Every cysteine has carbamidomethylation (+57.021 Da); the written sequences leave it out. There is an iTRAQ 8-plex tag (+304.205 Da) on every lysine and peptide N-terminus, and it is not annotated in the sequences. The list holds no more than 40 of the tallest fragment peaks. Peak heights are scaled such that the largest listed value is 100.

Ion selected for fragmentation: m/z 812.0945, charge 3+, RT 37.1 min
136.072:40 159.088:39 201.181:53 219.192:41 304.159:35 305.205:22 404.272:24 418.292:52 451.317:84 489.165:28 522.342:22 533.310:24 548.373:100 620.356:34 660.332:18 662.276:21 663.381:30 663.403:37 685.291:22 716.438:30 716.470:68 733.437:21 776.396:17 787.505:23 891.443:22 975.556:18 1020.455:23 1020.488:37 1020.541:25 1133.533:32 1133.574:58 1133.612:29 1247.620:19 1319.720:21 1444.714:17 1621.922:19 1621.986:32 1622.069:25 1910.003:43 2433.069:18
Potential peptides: {"LNEDDELWGSIAAPAPK": 0.99}
Elemental formula: C95[13C]14H172N26[15N]2O34; Monoisotopic mass: 2433.3001 Da; Precursor error: -15.8 ppm; Intensity explained: 33%; Backbone bonds with an ion: 8 of 16; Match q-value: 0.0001; Measured neutral mass: 2433.262 Da; Order not fixed by the main ion series: N2-D5, W8-A12, P14-A15
Annotated peaks:
m/z 451.317: y1
m/z 548.373: y2
m/z 716.470: y4
m/z 787.505: y5
m/z 418.292: b1
m/z 891.443: b5
m/z 1020.488: b6
m/z 1133.574: b7

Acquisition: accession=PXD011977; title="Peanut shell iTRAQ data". The biological material was derived from Arachis hypogaea. Experimental condition: run type: fraction series; material: shell; extract: high-pH reversed-phase peptide fraction; itraq channels: mixed treatment conditions. Enzyme used for proteolysis: trypsin. MS used: TripleTOF 5600.